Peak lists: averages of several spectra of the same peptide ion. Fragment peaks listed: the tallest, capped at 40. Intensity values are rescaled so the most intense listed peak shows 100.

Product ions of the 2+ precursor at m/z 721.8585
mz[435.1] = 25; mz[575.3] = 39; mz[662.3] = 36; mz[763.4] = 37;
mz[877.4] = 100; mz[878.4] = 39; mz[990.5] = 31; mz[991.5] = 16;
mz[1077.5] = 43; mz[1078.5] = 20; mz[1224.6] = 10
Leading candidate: MSFSINTSPFVGR
Conf.: 99%
Theoretical neutral mass: 1441.7024 Da | Matched intensity: 100% | Bonds covered: 7 of 12 | Order not fixed by the main ion series: M1-S2, P9-R13
Explained peaks:
877.4 y(8)
1077.5 y(10)
575.3 y(5)
878.4 y(8) M+1
763.4 y(7)
662.3 y(6)
990.5 y(9)
435.1 b(4)-H2O
1078.5 y(10) M+1
991.5 y(9) M+1
1224.6 y(11)

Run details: The sample comes from Zea mays. Spectra were acquired by HCD fragmentation. The fragment scans are low resolution (about ±0.5 m/z).